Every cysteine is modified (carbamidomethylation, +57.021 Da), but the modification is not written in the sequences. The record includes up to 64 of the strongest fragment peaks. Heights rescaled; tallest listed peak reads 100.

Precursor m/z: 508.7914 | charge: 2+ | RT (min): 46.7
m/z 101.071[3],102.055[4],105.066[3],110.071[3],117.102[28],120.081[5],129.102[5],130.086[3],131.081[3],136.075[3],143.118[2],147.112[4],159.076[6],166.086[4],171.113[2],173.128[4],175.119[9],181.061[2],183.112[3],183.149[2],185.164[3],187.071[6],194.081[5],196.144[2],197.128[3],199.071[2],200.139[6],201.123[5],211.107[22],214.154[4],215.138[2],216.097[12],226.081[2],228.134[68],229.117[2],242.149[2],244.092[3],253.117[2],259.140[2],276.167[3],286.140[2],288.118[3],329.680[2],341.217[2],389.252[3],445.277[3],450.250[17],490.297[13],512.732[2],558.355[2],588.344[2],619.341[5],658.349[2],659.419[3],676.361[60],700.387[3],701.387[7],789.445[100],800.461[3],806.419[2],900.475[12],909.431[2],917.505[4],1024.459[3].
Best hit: VQIGETLTR
Confidence: 99%
Elemental formula: C43H77N13O15
Theoretical neutral mass: 1015.5662 Da
Backbone bonds with an ion: 8 of 8
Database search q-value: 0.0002
Measured neutral mass: 1015.568 Da
Order not shown by the fragments: none
Peak assignments: 789.445 (y7) | 228.134 (b2) | 676.361 (y6) | 211.107 (b2-17) | 450.250 (y8-18^2) | 490.297 (y4) | 900.475 (y8-17) | 175.119 (y1) | 200.139 (a2) | 159.076 (internal GE-28) | 187.071 (internal GE) | 619.341 (y5) | 214.154 (internal QI-28) | 917.505 (y8) | 102.055 (immonium E) | 288.118 (internal GET) | 197.128 (internal TL-18) | 276.167 (y2) | 389.252 (y3) | 101.071 (immonium Q) | 171.113 (internal IG) | 329.680 (y6-18^2) | 341.217 (b3) | 215.138 (internal TL) | 143.118 (internal IG-28) | 242.149 (internal QI) | 259.140 (y2-17) | 658.349 (y6-18)

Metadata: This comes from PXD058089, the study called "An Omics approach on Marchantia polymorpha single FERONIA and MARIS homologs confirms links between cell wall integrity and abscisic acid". Taxonomy: Marchantia polymorpha. Sample details: run type: fraction series; material: thallus with rhizoids; pooled conditions: Tak-1, Tak-2, Mpfer-1, Mpmri-1; extract: strong cation exchange fractionation; fraction: SCX fraction 7. Digestion of the proteins employed trypsin. MS/MS on Q Exactive Plus, fragmentation by HCD.